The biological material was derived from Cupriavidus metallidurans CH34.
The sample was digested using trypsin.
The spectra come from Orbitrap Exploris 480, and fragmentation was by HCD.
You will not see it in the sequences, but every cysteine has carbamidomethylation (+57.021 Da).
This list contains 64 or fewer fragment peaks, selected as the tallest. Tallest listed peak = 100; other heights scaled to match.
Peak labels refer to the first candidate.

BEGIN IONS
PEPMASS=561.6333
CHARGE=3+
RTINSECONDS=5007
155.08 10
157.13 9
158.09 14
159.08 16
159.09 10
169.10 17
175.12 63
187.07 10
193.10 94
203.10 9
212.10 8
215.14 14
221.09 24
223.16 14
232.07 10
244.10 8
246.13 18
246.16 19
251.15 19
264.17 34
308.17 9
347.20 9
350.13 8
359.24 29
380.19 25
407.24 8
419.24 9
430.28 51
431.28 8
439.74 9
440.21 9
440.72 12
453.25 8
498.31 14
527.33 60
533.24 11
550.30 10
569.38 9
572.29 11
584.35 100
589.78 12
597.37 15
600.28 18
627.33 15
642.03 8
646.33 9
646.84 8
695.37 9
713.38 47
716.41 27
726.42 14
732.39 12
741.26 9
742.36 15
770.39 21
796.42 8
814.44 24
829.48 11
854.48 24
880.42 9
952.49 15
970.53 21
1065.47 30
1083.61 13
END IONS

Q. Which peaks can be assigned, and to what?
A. y1 (175.12); y2 (246.16); y3 (359.24); y4 (430.28); y5 (527.33); y5^2+ (264.17); y6 (584.35); y7 (713.38); y8 (814.44); y10 (970.53); y11 (1083.61); b2 (221.09); b3 (350.13); b5 (600.28); b7 (770.39); y1-NH3 (158.09); y7-H2O (695.37); y8-H2O (796.42); b9-H2O (952.49); a2 (193.10); GP internal (155.08); EG-CO internal (159.08); PA internal (169.10); EG internal (187.07); IH-CO internal (223.16); IH internal (251.15); EIH internal (380.19); HLGV internal (407.24)

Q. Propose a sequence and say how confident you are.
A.
1. GYEIHLGVTEGPALAR (99%)